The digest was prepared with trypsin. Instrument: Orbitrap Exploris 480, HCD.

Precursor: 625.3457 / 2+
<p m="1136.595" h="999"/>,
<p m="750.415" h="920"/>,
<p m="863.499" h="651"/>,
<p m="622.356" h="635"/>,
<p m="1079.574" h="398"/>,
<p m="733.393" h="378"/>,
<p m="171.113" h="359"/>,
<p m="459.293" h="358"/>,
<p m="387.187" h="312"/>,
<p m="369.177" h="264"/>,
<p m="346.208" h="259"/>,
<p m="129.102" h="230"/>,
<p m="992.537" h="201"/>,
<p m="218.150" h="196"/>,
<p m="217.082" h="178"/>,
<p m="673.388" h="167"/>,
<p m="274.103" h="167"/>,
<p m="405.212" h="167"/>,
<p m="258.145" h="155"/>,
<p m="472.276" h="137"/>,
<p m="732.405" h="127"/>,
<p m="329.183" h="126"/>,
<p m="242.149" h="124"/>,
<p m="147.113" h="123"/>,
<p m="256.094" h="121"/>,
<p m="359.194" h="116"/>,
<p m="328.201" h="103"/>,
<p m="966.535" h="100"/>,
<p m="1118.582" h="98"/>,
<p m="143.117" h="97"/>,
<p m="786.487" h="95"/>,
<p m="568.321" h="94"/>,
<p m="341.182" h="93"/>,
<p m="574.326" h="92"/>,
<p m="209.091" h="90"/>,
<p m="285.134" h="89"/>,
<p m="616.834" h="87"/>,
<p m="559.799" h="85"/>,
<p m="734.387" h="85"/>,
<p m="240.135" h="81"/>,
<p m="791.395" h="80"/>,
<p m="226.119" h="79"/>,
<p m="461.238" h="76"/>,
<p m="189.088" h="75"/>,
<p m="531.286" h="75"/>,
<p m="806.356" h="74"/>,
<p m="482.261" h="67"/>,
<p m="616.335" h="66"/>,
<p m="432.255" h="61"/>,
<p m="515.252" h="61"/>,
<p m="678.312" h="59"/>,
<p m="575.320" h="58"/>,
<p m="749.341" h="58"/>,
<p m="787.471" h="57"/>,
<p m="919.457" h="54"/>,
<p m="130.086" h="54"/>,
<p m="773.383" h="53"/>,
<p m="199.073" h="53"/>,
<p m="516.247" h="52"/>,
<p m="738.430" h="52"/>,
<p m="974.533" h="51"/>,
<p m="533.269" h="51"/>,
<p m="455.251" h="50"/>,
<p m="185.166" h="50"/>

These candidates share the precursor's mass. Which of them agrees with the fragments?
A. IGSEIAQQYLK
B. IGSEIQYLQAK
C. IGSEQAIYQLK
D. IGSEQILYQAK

Choice B (IGSEIQYLQAK). Number of matched b and y ions: 10 for A, 15 for B, 10 for C and 13 for D.

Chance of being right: 99%
Matched peaks: [(129.10, "y1-H2O"), (130.09, "y1-NH3"), (143.12, "a2"), (147.11, "y1"), (171.11, "b2"), (189.09, "int(SE-CO)"), (199.07, "int(SE-H2O)"), (217.08, "int(SE)"), (218.15, "y2"), (240.14, "b3-H2O"), (242.15, "int(IQ)"), (256.09, "int(GSE-H2O)"), (258.15, "b3"), (274.10, "int(GSE)"), (328.20, "y3-H2O"), (329.18, "y3-NH3"), (346.21, "y3"), (359.19, "a4"), (369.18, "b4-H2O"), (387.19, "b4"), (405.21, "int(IQY)"), (432.26, "y7^2"), (459.29, "y4"), (482.26, "b5-H2O"), (531.29, "y9-H2O^2"), (533.27, "int(QYLQ)"), (559.80, "y10-H2O^2"), (616.34, "prec-H2O^2"), (616.83, "prec-NH3^2"), (622.36, "y5"), (733.39, "y6-NH3"), (750.42, "y6"), (773.38, "b7-H2O"), (791.40, "b7"), (863.50, "y7"), (974.53, "y8-H2O"), (992.54, "y8"), (1079.57, "y9"), (1118.58, "y10-H2O"), (1136.60, "y10")]